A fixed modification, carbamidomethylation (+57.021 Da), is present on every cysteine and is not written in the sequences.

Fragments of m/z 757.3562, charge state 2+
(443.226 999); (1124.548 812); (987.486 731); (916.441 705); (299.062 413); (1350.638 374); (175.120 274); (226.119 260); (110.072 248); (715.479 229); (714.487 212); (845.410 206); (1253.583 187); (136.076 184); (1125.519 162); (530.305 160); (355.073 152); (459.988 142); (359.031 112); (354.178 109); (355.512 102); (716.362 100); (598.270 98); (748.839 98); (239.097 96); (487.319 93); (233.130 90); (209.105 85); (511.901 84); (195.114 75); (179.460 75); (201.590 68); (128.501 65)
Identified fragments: y1 +R (175.120); y4 +NQL (530.305); y6 +AD (716.362); y7 +E (845.410); y8 +A (916.441); y9 +A (987.486); y10 +H (1124.548); y11 +E (1253.583); y12 +P (1350.638); b5 (598.270); a2 (233.130); prec-NH3++ (748.839); internal-HA (209.105); imm H (110.072); imm Y (136.076)
Suggested sequence: YPEHAAEADNQLR
Confidence: 0.99
Could also be: -
PTMs: none
Chemical formula: C64H96N20O23
Mass error: +1.4 ppm
Bonds covered: 9 of 12
Organism: Enterobacter cloacae
Precursor neutral mass: 1512.698 Da

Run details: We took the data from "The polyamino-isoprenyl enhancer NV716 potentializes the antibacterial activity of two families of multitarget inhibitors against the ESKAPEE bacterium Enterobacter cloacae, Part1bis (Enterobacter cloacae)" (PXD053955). Organism(s): Enterobacter cloacae. The study tests whether the membrane-permeabilizing enhancer NV716 lets oxadiazolone (OX) and cyclipostin/cyclophostin (CyC) inhibitors act on Enterobacter cloacae. It identifies their protein targets by click-chemistry activity-based protein profiling. Cultures were treated with alkyne probes iBPyneOX or CyC32yne plus NV716, or DMSO plus NV716 as the control. Biotin-clicked proteins were enriched on streptavidin and compared by label-free quantification. Proteolysis: trypsin. The mass spectrometer was Q Exactive Plus. Fragment m/z values are singly charged equivalents where a charge could be assigned, and as recorded otherwise.